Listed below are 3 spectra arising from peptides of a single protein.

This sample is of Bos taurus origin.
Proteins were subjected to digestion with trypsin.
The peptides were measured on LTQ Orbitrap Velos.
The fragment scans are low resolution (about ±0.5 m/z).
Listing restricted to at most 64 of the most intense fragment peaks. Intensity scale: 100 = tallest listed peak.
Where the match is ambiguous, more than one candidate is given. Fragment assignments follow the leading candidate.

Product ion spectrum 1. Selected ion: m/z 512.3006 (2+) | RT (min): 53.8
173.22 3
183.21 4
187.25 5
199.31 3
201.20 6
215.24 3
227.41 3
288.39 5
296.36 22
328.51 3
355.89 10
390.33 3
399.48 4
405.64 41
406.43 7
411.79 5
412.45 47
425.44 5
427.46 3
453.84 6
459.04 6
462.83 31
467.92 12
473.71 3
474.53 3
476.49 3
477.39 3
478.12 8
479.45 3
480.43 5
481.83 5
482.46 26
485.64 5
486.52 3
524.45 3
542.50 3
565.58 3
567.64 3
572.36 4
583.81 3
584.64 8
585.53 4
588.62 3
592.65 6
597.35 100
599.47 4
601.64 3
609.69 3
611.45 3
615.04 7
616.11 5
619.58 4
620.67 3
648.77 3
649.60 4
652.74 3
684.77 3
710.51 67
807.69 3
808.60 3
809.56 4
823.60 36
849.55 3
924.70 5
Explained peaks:
  173.22 a2
  183.21 b2-H2O
  201.20 b2
  288.39 y2
  296.36 b3-H2O
  355.89 y6++
  412.45 y7++
  425.44 y3
  427.46 b4
  462.83 y8++
  482.46 y4
  524.45 b5-H2O
  542.50 b5
  597.35 y5
  599.47 b6
  710.51 y6
  823.60 y7
  849.55 b8
  924.70 y8
Possible sequences: {"VTILDGHLR": 0.99}

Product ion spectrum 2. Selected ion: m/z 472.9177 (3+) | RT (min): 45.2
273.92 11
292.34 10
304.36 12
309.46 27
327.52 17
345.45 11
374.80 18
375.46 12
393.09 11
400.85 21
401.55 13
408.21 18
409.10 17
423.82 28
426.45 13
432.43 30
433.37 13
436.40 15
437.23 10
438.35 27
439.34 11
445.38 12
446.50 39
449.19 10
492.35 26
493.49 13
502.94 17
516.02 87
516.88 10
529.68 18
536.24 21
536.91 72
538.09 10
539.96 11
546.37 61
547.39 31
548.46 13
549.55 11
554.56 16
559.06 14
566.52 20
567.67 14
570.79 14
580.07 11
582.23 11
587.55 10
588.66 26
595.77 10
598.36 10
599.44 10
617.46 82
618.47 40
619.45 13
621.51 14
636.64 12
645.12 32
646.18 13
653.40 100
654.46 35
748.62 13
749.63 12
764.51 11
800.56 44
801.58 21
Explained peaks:
  273.92 b4++
  304.36 b2
  309.46 b5++
  327.52 y5++
  400.85 y6++
  426.45 b7++
  432.43 b3
  436.40 y7++
  438.35 y3
  439.34 y3 13C
  546.37 b4
  566.52 y4
  617.46 b5
  618.47 b5 13C
  653.40 y5
  654.46 y5 13C
  764.51 b6
  800.56 y6
  801.58 y6 13C
Possible sequences: {"RFQNAFSQYKK": 0.99}

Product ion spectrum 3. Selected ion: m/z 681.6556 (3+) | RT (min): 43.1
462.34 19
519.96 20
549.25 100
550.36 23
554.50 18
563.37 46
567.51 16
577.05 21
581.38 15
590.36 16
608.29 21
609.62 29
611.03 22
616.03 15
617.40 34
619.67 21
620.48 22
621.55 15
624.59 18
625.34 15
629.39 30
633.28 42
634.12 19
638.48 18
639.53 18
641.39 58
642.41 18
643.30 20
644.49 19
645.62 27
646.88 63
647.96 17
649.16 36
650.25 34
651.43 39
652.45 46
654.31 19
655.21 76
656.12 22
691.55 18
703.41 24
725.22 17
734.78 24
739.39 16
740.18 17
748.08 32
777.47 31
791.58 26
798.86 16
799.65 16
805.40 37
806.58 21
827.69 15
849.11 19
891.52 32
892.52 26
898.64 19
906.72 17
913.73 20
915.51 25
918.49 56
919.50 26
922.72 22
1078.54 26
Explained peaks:
  462.34 y4
  519.96 y9++
  549.25 y5
  550.36 y5 13C
  563.37 y10++
  577.05 b10++
  691.55 b12++
  748.08 b13++
  777.47 y7
  791.58 b14++
  805.40 b7
  806.58 b7 13C
  891.52 y8
  906.72 b16++
  918.49 b8
  919.50 b8 13C
  922.72 y16++
Possible sequences: {"AQEKNAYLSM(+15.99)NDISTEGR": 0.99}

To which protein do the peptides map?
Conglutinin (CGN1, P23805).

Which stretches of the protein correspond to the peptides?
VTILDGHLR (225-233), RFQNAFSQYKK (234-244), AQEKNAYLSMNDISTEGR (300-317).

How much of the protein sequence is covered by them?
10% of the protein: 38 of 371 residues.